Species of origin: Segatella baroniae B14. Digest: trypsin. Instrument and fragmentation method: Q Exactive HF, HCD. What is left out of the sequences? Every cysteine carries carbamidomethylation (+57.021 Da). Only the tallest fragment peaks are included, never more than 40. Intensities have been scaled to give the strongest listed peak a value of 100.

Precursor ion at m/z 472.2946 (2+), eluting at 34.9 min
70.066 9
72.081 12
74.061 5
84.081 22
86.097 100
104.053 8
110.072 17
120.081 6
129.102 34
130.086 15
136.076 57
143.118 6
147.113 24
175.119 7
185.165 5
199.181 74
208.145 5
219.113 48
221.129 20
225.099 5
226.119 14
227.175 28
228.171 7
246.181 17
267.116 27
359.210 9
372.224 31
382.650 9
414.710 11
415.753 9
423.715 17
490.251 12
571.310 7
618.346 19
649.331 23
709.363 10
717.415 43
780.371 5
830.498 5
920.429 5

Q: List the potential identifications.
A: LIVKDEVK (confidence 99%)

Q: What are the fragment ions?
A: immonium L/I = 86.097, a2 = 199.181, y6 = 717.415, y1-H2O = 129.102, b2 = 227.175, y1 = 147.113, immonium K-NH3 = 84.081, y5 = 618.346, y2 = 246.181, y1-NH3 = 130.086, immonium V = 72.081, y4 = 490.251, y7²⁺ = 415.753, y6²⁺ = 359.210, y2-H2O = 228.171, y7 = 830.498

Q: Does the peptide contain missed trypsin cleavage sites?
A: 1; cleavage was missed after K4.